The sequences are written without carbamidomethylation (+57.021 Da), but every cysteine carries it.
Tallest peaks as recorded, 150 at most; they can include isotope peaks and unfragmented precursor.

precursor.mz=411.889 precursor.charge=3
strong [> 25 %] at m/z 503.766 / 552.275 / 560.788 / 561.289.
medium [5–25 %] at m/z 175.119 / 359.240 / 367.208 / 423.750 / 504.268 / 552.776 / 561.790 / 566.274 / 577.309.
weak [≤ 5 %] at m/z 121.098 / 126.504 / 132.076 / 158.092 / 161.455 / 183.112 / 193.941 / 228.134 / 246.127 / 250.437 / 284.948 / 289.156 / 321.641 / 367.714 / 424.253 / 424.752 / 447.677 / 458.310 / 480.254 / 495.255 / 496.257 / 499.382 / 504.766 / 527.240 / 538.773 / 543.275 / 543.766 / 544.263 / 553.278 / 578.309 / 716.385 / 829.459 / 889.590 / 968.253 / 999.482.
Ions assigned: 158.092: y1-NH3, 175.119: y1, 228.134: b2, 289.156: y5²⁺, 367.208: y6²⁺, 423.750: y7²⁺, 424.253: y7²⁺ iso1, 424.752: y7²⁺ iso2, 480.254: y4, 495.255: y8-NH3²⁺, 503.766: y8²⁺, 504.268: y8²⁺ iso1, 504.766: y8²⁺ iso2, 544.263: internal-NCIR, 552.275: y9-NH3²⁺, 552.776: y9-NH3²⁺ iso1, 553.278: y9-NH3²⁺ iso2, 560.788: y9²⁺, 561.289: y9²⁺ iso1, 561.790: y9²⁺ iso2, 577.309: y5, 578.309: y5 iso1, 716.385: y6-NH3, 829.459: y7-NH3
Best candidate: INCIRPFGTR
Estimated confidence: 99%
Not ruled out: nothing close
Modifications: only the fixed ones
Chemical formula: C53H88N18O14S
Calculated monoisotopic mass: 1232.6448 Da
Explained intensity: 88%
Cleavages seen: 7 of 9
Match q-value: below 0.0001
Neutral mass: 1232.645 Da
Cleavage: one end was not made by the enzyme
Order not fixed by the main ion series: F7-T9

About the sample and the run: The material is from Ferrimicrobium acidiphilum DSM 19497. Sample conditions: strain: DSM 19497; material: cells. Peptides were produced with trypsin as the protease. The mass spectrometer used was Orbitrap Fusion, with HCD as the fragmentation method.